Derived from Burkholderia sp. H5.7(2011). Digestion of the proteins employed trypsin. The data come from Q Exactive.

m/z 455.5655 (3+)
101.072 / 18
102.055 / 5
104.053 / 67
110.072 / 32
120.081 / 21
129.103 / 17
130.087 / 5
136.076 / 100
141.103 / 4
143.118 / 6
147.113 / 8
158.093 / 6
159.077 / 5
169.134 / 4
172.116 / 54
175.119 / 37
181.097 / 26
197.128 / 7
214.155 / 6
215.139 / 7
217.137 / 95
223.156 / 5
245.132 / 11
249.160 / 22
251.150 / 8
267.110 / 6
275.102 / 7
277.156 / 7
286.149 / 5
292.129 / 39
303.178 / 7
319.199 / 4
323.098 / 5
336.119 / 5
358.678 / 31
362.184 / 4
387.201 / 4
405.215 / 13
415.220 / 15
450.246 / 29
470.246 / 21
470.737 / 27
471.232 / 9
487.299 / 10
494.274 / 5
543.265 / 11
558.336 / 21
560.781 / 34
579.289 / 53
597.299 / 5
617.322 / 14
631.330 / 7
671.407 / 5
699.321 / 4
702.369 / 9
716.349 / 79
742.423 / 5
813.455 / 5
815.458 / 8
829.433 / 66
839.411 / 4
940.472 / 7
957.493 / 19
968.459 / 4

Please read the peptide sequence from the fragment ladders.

Taking the precursor at m/z 455.5655 with its charge of 3+, we get a neutral mass of 1363.675 Da.

Take water plus a proton (19.018) as the start and read the y series from the C-terminus:
y1 175.119: +156.101 = R
y2 303.178: +128.059 = Q
y3 450.246: +147.068 = F
y4 579.289: +129.043 = E
y5 716.349: +137.060 = H
y6 829.433: +113.084 = L/I
y7 957.493: +128.060 = Q
Spacing between the final y ion and MH+: 407.19 = a gap, not read here

These steps get as far as (407.19 Da)QLHEFQR, leaving the gaps open. Leu and Ile weigh the same, so both are written L.

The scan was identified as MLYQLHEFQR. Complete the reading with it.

MLY accounts for the 407.19 gap (calc. 407.188).
The peptide's calculated mass is 1363.671 Da.

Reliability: very strong, 99%
Peak assignments:
101.072: immonium Q
102.055: immonium E
104.053: immonium M
110.072: immonium H
120.081: immonium F
136.076: immonium Y
158.093: y1-NH3
175.119: y1
217.137: a2
223.156: int. LH-CO
245.132: b2
249.160: int. LY-CO
251.150: int. LH
267.110: int. HE
277.156: int. LY
286.149: y2-NH3
292.129: int. YQ
303.178: y2
358.678: y5^2
405.215: int. LYQ
415.220: y6^2
450.246: y3
470.246: y7-H2O^2
470.737: y7-NH3^2
560.781: y8^2
579.289: y4
617.322: y9^2
631.330: b5-H2O
699.321: y5-NH3
716.349: y5
829.433: y6
940.472: y7-NH3
957.493: y7